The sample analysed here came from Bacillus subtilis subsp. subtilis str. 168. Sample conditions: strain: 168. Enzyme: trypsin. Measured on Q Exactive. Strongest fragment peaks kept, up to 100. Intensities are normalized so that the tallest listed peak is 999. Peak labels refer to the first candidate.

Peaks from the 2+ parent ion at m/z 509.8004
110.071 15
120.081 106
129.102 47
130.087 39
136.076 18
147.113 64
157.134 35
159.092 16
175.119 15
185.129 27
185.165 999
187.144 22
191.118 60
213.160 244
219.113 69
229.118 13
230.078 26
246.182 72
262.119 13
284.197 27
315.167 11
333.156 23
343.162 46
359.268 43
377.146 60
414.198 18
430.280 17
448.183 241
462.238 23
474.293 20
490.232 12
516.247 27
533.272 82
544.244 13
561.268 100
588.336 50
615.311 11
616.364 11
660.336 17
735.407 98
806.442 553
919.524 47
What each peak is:
ion	m/z
imm F	120.08
y1-H2O	129.10
y1-NH3	130.09
y1	147.11
internal IA-CO	157.13
internal IA	185.13
a2	185.17
internal AF-CO	191.12
b2	213.16
internal AF	219.11
internal DI	229.12
internal ND	230.08
y2	246.18
internal FN	262.12
b3	284.20
internal AFN	333.16
internal NDI	343.16
y3	359.27
internal FND	377.15
internal AFND	448.18
y4	474.29
internal FNDI	490.23
y5	588.34
b6	660.34
y6	735.41
y7	806.44
y8	919.52
Call: VIAFNDIVK (secure, 99%)
Mods: none
Chemical formula: C48H79N11O13
Calculated mass: 1017.5859 Da
Intensity explained: 88%
Cleavages seen: 8 of 8
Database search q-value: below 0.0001
Species: Bacillus subtilis
Observed mass: 1017.586 Da